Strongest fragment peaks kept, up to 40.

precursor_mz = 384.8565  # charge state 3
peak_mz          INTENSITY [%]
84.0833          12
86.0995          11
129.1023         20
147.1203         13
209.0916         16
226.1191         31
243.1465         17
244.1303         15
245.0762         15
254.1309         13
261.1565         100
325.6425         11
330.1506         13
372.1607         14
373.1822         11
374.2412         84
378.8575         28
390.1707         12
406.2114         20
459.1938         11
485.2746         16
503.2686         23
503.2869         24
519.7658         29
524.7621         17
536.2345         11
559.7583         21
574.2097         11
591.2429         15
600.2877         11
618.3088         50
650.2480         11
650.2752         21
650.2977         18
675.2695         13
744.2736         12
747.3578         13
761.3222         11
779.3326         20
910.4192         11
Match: NKYEDEINK, probability 99%
Precursor error: +1.6 ppm | Intensity explained: 69% | Bond coverage: 7 of 8 | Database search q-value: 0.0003 | Neutral mass: 1151.548 Da
Peak annotations:
ion	m/z
Imm-L/I	86.0995
y1-H2O	129.1023
b2-NH3	226.1191
b2	243.1465
y2-NH3	244.1303
int ED	245.0762
y2	261.1565
b5++	325.6425
y3	374.2412
prec-H2O+++	378.8575
b6++	390.1707
b3	406.2114
y4-H2O	485.2746
y4	503.2869
y8++	519.7658
int KYED	536.2345
y5	618.3088
b5	650.2752
y6	747.3578
b6-H2O	761.3222
b6	779.3326
y7	910.4192

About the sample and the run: Taxonomy: Homo sapiens. Experimental condition: strain: 201B7 induced pluripotent stem cell line (passage 32); material: cell lysate tryptic digest. Protease used: trypsin. Mass spectrometer used: TripleTOF 5600.